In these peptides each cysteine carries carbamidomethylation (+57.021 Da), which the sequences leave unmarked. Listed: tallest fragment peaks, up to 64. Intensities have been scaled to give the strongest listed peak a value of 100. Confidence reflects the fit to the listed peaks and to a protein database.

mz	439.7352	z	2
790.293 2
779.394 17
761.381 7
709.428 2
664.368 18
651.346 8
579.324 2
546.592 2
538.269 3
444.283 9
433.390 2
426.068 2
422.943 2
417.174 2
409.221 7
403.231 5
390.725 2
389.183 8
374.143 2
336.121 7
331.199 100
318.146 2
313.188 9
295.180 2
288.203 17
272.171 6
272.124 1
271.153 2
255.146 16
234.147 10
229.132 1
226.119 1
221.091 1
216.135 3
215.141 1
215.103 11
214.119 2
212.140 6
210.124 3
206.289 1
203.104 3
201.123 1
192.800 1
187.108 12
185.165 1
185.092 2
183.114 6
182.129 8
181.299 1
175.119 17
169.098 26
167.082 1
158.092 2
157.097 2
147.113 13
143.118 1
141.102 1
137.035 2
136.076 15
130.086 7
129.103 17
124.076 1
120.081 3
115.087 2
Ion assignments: y1 147.113, y2 234.147, y3 331.199, y4 444.283, y6 664.368, y7 779.394, b2 215.103, b3 272.124, y1-18 129.103, y1-17 130.086, y2-18 216.135, y3-18 313.188, y7-18 761.381, b4-18 417.174, a2 187.108, internal-PS-28 157.097, internal-PS-18 167.082, internal-PS 185.092, internal-GY 221.091, internal-N[Deamidated]GY 336.121, Y immonium 136.076
Putative peptide: VN[Deamidated]GYIPSK (secure, 99%)
Modifications: deamidation on N2
Calculated mass: 877.4545 Da
Mass error: +1.5 ppm
Bond coverage: 7 of 7
Protein's organism: Homo sapiens
Precursor neutral mass: 877.456 Da
Stretches of unproven order: none

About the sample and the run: Sample species: Homo sapiens. The digest was prepared with trypsin. The technique used to fragment the peptides was HCD.